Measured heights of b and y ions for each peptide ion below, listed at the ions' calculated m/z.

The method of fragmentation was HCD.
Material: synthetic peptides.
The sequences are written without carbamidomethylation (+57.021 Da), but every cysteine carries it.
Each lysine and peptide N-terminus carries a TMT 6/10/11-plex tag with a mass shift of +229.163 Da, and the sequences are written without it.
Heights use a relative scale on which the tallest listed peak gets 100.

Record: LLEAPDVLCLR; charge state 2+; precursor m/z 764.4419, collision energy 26
1) 175.119/13 y1
2) 288.203/3 y2
3) 343.254/50 b1
4) 456.338/31 b2
5) 585.381/50 b3
6) 656.418/38 b4
7) 660.386/100 y5
8) 868.498/87 b6
9) 872.466/32 y7
10) 943.503/53 y8
11) 967.566/13 b7
12) 1072.546/34 y9
13) 1080.650/17 b8
14) 1185.630/48 y10
15) 1240.681/9 b9
16) 1353.765/10 b10

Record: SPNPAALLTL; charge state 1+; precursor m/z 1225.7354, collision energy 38
1) 233.150/3 y2
2) 317.202/96 b1
3) 414.255/4 b2
4) 528.298/100 b3
5) 625.351/19 b4
6) 696.388/78 b5
7) 698.445/3 y7
8) 767.425/100 b6
9) 880.509/47 b7
10) 993.593/14 b8
11) 1094.641/2 b9

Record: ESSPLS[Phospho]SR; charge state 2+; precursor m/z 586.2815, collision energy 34
1) 175.119/37 y1
2) 262.151/35 y2
3) 359.213/18 b1
4) 446.245/8 b2
5) 533.277/40 b3
6) 743.414/10 b5
7) 910.412/100 b6

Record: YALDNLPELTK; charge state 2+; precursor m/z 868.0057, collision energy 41
1) 376.276/54 y1
2) 393.234/100 b1
3) 464.271/87 b2
4) 477.323/42 y2
5) 577.355/26 b3
6) 590.407/29 y3
7) 692.382/99 b4
8) 719.450/6 y4
9) 806.425/67 b5
10) 816.503/57 y5
11) 919.509/16 b6
12) 929.587/5 y6
13) 1016.561/1 b7
14) 1043.630/4 y7
15) 1145.604/4 b8
16) 1158.657/2 y8
17) 1271.741/1 y9
18) 1342.778/1 y10

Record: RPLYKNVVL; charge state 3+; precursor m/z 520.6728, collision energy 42
1) 132.102/20 y1
2) 193.639/11 b1^2
3) 231.170/21 y2
4) 298.708/4 b3^2
5) 380.239/3 b4^2
6) 386.271/34 b1
7) 444.282/32 y4
8) 558.868/18 b5^2
9) 587.873/24 y8^2
10) 596.408/4 b3
11) 615.890/100 b6^2
12) 665.424/25 b7^2
13) 714.958/7 b8^2
14) 759.471/14 b4
15) 801.540/6 y5
16) 1174.740/8 y8